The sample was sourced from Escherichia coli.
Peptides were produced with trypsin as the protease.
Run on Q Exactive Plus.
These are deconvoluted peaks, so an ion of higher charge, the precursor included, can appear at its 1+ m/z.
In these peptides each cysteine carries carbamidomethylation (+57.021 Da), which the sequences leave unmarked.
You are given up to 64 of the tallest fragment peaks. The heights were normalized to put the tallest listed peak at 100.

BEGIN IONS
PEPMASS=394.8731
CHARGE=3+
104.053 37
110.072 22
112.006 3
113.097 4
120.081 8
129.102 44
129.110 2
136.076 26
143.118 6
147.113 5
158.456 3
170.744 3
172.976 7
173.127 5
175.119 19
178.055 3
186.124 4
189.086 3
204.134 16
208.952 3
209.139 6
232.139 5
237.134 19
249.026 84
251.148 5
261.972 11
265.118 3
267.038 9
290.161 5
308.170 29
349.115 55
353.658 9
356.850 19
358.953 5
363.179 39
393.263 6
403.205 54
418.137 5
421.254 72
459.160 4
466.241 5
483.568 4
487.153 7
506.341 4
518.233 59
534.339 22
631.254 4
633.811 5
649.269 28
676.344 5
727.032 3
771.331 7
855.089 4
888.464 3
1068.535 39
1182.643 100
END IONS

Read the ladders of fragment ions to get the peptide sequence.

Converting the precursor at m/z 394.8731 (3+) to neutral mass gives 1181.597 Da.

y ladder (C-terminus first), start = water + proton (19.018):
y1 175.119: +156.101 = R
y2 232.139: +57.020 = G
y4 403.205: +171.066 = a gap that may be G + N (this step gives no order)
y5 518.233: +115.028 = D
y6 649.269: +131.036 = M
MH+ - last y ion: 533.34 = residues left unassigned

b series, read from the N-terminus, beginning at a proton (1.007):
b2 237.134: +236.127 = a gap that may be H + V (this step gives no order)
b3 308.170: +71.036 = A
b4 421.254: +113.084 = L/I
b5 534.339: +113.085 = L/I

Combined: [gap 236.127]ALLMD[gap 171.066]GR. These steps give only the mass of each gap. Read L as L or I.

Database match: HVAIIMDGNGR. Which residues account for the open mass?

HV accounts for the 236.127 gap (calc. 236.127).
GN accounts for the 171.066 gap (calc. 171.064).
Total: 1181.598 Da calculated, 1181.597 Da from the precursor.

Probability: 0.99
Peak annotations: y1+ 175.12, y2+ 232.14, y4+ 403.21, y5+ 518.23, y6+ 649.27, b2+ 237.13, b3+ 308.17, b4+ 421.25, b5+ 534.34, y6-H2O+ 631.25, b3-H2O+ 290.16, a2+ 209.14, a4+ 393.26, a5+ 506.34, internal MDGN 418.14, imm M 104.05, imm H 110.07